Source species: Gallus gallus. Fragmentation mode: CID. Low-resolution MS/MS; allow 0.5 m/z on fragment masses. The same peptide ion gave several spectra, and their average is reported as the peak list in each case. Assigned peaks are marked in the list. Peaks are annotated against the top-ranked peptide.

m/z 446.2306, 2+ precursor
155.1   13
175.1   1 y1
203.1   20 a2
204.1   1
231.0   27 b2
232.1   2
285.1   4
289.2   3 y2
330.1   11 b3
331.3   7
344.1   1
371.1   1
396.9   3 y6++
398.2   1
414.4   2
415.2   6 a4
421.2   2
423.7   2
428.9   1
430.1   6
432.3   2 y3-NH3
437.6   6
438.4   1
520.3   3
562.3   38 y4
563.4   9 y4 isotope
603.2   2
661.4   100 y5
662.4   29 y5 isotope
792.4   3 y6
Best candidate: VMVLC(cam)NR (confidence 0.99)
Mods: carbamidomethylation on C5
Bond coverage: 5 of 6
From protein: Ovomucoid (P01005)
Stretches of unproven order: L4-C5